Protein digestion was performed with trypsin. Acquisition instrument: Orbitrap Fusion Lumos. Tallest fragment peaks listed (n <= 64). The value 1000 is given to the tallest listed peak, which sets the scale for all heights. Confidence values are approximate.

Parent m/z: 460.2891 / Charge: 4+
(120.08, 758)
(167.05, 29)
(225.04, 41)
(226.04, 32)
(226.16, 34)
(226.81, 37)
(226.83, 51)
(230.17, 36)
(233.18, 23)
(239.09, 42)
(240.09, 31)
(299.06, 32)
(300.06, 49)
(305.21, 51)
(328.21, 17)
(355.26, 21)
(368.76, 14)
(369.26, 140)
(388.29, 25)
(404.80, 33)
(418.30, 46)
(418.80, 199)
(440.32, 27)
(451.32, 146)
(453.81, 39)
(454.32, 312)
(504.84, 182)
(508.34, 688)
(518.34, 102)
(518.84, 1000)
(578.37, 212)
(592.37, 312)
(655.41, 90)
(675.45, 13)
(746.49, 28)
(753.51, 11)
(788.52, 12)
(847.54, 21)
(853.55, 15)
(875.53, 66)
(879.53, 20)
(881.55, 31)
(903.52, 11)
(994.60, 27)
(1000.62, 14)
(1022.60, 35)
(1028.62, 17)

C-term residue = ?
That is lysine (K).

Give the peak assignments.
y1 +K[+304.2071] = 451.32, y1(2+) = 226.16, y2 +G = 508.34, y3 +F = 655.41, y3(2+) = 328.21, b1(2+) +[+304.2071]-K[+304.2071] = 369.26, b2(2+) +V = 418.80, b3(2+) +A = 454.32, b4(2+) +E = 518.84, b5(2+) +F = 592.37, immonium F = 120.08, tag ion = 305.21

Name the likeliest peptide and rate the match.
1. [+304.2071]-K[+304.2071]VAEFFGK[+304.2071] (0.99)

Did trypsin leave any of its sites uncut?
1 in total, after K1.